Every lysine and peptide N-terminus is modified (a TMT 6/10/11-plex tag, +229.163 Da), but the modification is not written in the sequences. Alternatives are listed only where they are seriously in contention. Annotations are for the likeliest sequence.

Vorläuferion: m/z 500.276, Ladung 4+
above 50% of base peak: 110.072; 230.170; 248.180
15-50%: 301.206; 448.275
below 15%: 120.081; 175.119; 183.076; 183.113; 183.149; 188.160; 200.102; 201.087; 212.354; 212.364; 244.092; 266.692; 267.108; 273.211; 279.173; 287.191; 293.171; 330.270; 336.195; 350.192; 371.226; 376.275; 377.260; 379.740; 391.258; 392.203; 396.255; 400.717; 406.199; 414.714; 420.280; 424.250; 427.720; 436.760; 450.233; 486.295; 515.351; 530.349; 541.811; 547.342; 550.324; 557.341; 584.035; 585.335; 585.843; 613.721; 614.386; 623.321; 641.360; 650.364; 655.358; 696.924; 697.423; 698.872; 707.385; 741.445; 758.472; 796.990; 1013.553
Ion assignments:
y1 376.275
y2^2 266.692
y4 758.472
y4^2 379.740
y5^2 436.760
y6^2 486.295
y7^2 550.324
y8^2 585.843
y9^2 650.364
y10^2 707.385
b1 301.206
b2 448.275
b3 585.335
b3^2 293.171
b4^2 350.192
b5^2 414.714
b6^2 450.233
y2-17 515.351
y4-17 741.445
y4-17^2 371.226
y7-17^2 541.811
y9-18^2 641.360
y10-17^2 698.872
b5-17^2 406.199
a1 273.211
a2 420.280
a3 557.341
int. EA-18 183.076
int. AQ 200.102
int. EA 201.087
int. NE 244.092
imm(H) 110.072
imm(F) 120.081
whole tag 230.170
Proposed peptide: AFHNEAQVNPERK - 99%
Modifications: only the fixed ones | Molecular formula: C82[13C]8H142N24[15N]2O25 | Share of listed intensity explained: 67% | Bonds covered: 11 of 12 | Observed mass: 1997.075 Da | Order not shown by the fragments: P10-E11

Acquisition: The sample was prepared from Equus caballus. Sample conditions: strain: Thoroughbred; material: gluteus medius muscle; mixed groups: 5 RER-susceptible and 5 control horses in one TMT11 multiplex. enzyme=trypsin. The instrument used was Q Exactive HF.